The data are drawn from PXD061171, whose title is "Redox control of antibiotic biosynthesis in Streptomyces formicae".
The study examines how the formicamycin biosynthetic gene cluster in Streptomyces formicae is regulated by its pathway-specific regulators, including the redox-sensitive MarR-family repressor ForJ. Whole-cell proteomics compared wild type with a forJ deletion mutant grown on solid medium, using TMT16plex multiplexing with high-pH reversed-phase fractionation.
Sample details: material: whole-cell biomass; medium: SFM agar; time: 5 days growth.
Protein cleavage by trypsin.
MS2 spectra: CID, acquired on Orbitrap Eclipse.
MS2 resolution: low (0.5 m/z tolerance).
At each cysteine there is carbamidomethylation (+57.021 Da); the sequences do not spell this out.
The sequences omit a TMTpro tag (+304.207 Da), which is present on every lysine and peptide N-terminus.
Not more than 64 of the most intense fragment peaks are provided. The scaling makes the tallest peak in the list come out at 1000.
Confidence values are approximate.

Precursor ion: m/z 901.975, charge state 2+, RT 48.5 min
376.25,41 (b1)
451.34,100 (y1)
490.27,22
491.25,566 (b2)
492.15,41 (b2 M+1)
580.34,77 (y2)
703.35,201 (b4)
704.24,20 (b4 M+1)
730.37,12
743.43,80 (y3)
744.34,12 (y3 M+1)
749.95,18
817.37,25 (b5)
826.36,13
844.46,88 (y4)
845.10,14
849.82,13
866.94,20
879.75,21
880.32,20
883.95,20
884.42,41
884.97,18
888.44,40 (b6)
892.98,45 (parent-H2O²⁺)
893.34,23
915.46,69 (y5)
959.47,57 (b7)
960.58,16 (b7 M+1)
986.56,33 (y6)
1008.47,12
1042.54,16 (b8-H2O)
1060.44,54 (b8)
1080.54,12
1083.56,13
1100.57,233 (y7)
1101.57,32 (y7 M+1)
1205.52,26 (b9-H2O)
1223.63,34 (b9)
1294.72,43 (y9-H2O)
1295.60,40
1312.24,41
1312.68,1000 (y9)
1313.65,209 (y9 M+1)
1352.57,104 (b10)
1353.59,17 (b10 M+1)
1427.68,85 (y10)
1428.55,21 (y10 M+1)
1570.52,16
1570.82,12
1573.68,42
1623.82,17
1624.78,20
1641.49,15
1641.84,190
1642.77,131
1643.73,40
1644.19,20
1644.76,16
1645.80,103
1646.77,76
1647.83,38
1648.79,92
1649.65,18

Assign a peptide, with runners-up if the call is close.
ADPDNAATYEK (high, 99%)

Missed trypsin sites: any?
Missed sites: 0.